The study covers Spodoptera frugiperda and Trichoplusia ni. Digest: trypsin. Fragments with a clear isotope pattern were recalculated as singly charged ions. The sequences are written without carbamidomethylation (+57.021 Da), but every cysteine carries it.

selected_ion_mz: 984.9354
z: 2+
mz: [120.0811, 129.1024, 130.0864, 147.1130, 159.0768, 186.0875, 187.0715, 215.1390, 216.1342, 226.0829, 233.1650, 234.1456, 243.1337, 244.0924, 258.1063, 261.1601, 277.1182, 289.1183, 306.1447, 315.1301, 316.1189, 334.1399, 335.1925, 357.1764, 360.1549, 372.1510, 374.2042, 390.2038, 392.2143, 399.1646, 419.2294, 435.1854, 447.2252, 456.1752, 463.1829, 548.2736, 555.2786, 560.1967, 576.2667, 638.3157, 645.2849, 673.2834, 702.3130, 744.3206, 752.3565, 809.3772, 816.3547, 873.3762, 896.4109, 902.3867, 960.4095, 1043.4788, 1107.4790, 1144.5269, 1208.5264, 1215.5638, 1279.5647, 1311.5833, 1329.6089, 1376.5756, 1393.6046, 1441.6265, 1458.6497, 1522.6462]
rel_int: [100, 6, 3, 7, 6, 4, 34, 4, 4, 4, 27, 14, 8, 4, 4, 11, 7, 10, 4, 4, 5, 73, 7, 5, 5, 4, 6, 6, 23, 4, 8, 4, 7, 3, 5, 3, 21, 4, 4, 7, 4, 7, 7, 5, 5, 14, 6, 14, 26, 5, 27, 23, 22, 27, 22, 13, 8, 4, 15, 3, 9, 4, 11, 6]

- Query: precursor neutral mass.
  Multiplying (m/z − 1.00728) by 2 gives a neutral mass of 1967.856 Da.

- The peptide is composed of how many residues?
  18 residues in total.

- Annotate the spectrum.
  y1 (147.1130); y2 (234.1456); y3 (335.1925); y4 (392.2143); y5 (555.2786); y6 (702.3130); y7 (816.3547); y8 (873.3762); y9 (960.4095); y10 (1107.4790); y11 (1208.5264); y12 (1279.5647); y13 (1393.6046); y14 (1522.6462); b2 (187.0715); b3 (334.1399); b4 (447.2252); b5 (576.2667); y1-H2O (129.1024); y1-NH3 (130.0864); y2-H2O (216.1342); y4-H2O (374.2042); y6-CH4SO (638.3157); y7-CH4SO (752.3565); y8-CH4SO (809.3772); y9-CH4SO (896.4109); y10-CH4SO (1043.4788); y11-CH4SO (1144.5269); y12-CH4SO (1215.5638); y13-CH4SO (1329.6089); y13-NH3 (1376.5756); y14-CH4SO (1458.6497); b6-NH3 (673.2834); b7-NH3 (744.3206); a2 (159.0768); a3 (306.1447); a4 (419.2294); a5 (548.2736); NA internal (186.0875); IE-CO internal (215.1390); EN-H2O internal (226.0829); FI-CO internal (233.1650); IE internal (243.1337); EN internal (244.0924); FI internal (261.1601); EF internal (277.1182); ENA internal (315.1301); IEN internal (357.1764); EFI internal (390.2038); immonium F (120.0811)

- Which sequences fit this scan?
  {"GEFIENATFSGNM(ox)YGTSK": "confident"}

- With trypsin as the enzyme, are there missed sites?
  There are none.

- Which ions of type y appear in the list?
  y1, y2, y3, y4, y5, y6, y7, y8, y9, y10, y11, y12, y13 and y14.